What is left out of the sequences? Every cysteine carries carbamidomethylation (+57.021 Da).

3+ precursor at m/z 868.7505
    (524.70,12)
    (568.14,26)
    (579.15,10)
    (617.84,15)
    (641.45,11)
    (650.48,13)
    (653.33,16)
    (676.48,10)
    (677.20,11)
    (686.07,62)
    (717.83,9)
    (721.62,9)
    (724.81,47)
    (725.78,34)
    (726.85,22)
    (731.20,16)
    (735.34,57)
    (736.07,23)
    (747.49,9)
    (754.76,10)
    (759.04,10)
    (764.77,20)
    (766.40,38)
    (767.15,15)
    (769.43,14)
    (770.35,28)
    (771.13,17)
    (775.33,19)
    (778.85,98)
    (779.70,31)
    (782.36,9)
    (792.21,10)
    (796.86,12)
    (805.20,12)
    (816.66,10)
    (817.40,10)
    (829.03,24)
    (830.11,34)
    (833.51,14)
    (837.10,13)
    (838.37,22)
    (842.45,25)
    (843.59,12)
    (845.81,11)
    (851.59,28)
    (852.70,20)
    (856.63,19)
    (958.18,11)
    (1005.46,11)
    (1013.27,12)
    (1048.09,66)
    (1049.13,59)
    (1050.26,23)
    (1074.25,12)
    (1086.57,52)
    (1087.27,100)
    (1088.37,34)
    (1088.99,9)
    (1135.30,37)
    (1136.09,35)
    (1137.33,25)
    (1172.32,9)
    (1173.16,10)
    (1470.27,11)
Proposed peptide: no reliable match
Measured neutral mass: 2603.230 Da

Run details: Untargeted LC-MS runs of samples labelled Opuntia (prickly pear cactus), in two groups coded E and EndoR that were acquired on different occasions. Protease used: trypsin. Precursors were fragmented using CID. Fragment m/z values are accurate only to about 0.5.